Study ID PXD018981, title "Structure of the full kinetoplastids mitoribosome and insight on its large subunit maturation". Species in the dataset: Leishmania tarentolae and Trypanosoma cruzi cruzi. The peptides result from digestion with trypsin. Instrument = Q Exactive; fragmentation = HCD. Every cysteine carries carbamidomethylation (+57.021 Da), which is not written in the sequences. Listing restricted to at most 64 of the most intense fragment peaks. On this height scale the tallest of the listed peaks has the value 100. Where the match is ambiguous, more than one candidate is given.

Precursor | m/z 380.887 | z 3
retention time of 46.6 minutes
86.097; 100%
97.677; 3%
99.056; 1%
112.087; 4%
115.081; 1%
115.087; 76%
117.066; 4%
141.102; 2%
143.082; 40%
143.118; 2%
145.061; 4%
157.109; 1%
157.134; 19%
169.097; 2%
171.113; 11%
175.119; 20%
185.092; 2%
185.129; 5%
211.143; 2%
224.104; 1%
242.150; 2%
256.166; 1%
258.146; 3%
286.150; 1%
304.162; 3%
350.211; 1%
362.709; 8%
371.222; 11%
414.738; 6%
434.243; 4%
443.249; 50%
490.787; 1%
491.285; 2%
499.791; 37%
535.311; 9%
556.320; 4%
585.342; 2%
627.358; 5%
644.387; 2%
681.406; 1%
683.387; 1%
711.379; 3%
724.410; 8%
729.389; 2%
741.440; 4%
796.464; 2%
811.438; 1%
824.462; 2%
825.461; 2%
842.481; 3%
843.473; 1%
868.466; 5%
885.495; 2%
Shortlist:
#1 AALGSPALRER: 99%
PTMs: none; Calculated monoisotopic mass: 1139.6411 Da; Share of listed intensity explained: 94%; Cleavages seen: 8 of 10; Measured neutral mass: 1139.639 Da
Fragment annotation:
86.097; 100% <Imm-L/I>
97.677; 3% <unassigned>
99.056; 1% <unassigned>
112.087; 4% <Imm-R-NH3>
115.081; 1% <unassigned>
115.087; 76% <a2>
117.066; 4% <int(GS-CO)>
141.102; 2% <int(PA-CO)>
143.082; 40% <b2>
143.118; 2% <int(LG-CO)>
145.061; 4% <int(GS)>
157.109; 1% <y1-H2O>
157.134; 19% <int(AL-CO)>
169.097; 2% <int(PA)>
171.113; 11% <int(LG)>
175.119; 20% <y1>
185.092; 2% <int(SP)>
185.129; 5% <int(AL)>
211.143; 2% <unassigned>
224.104; 1% <unassigned>
242.150; 2% <int(ALG)>
256.166; 1% <b3>
258.146; 3% <int(LGS)>
286.150; 1% <y2-H2O>
304.162; 3% <y2>
350.211; 1% <unassigned>
362.709; 8% <y6-NH3(2+)>
371.222; 11% <y6(2+)>
414.738; 6% <y7(2+)>
434.243; 4% <y8-H2O(2+)>
443.249; 50% <y8(2+)>
490.787; 1% <y9-H2O(2+)>
491.285; 2% <y9-H2O(2+) M+1>
499.791; 37% <y9(2+)>
535.311; 9% <y10(2+)>
556.320; 4% <y4-NH3>
585.342; 2% <unassigned>
627.358; 5% <y5-NH3>
644.387; 2% <y5>
681.406; 1% <unassigned>
683.387; 1% <unassigned>
711.379; 3% <unassigned>
724.410; 8% <y6-NH3>
729.389; 2% <unassigned>
741.440; 4% <y6>
796.464; 2% <unassigned>
811.438; 1% <y7-NH3>
824.462; 2% <unassigned>
825.461; 2% <unassigned>
842.481; 3% <unassigned>
843.473; 1% <unassigned>
868.466; 5% <y8-NH3>
885.495; 2% <y8>